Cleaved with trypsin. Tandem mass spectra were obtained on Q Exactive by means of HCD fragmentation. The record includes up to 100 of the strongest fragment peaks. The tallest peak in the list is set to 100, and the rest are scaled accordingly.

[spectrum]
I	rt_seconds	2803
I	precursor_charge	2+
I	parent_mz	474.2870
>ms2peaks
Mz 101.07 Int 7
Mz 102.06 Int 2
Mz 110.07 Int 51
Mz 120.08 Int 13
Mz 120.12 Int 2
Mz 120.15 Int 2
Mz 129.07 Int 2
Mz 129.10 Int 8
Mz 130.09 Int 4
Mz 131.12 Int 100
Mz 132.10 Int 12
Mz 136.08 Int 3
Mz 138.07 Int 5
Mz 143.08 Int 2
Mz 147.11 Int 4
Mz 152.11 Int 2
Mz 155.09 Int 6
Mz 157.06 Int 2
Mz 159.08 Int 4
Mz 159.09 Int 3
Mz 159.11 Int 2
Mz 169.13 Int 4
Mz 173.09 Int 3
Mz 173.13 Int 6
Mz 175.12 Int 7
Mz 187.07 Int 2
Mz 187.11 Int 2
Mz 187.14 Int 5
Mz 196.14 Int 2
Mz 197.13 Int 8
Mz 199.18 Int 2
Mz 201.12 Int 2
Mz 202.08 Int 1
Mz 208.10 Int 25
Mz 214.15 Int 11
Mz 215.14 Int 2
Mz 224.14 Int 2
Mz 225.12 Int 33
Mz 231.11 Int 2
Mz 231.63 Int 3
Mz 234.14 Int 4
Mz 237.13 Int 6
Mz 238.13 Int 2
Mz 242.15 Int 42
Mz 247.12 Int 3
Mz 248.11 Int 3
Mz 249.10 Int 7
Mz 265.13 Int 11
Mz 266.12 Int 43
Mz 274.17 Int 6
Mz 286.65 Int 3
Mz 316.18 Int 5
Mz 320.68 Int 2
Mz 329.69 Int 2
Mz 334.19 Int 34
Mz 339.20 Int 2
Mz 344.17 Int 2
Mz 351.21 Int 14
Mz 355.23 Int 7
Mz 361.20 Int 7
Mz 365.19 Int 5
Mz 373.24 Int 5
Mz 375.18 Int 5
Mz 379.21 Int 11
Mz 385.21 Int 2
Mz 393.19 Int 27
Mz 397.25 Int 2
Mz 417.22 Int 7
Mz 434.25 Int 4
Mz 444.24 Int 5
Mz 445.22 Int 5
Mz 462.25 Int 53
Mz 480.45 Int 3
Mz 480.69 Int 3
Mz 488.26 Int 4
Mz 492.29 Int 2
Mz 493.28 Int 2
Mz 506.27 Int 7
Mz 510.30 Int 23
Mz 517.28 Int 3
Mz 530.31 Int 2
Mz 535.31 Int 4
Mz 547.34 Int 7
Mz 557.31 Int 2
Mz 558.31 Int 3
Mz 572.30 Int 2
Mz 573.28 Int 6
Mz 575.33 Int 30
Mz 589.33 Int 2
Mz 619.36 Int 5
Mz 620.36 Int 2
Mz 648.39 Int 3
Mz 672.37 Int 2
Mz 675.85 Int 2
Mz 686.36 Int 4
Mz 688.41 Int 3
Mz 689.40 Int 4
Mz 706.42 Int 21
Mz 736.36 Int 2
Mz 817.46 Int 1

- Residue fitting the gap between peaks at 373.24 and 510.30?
  They sit 137.06 apart, and that matches histidine (H) (residue mass 137.06).

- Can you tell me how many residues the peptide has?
  8 amino acid residues.

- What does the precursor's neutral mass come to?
  Neutral mass: 946.559 Da; formula: (m/z − 1.00728) × 2.

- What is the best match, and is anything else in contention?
  LQPVHQIL (0.95)

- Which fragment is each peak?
  132.10: y1
373.24: y3
510.30: y4
706.42: y6
242.15: b2
339.20: b3
575.33: b5
355.23: y3-H2O
492.29: y4-H2O
493.28: y4-NH3
689.40: y6-NH3
817.46: y7-NH3
224.14: b2-H2O
225.12: b2-NH3
558.31: b5-NH3
686.36: b6-NH3
214.15: a2
547.34: a5
334.19: int PVH
365.19: int VHQ
379.21: int HQI
462.25: int QPVH
101.07: imm(Q)
110.07: imm(H)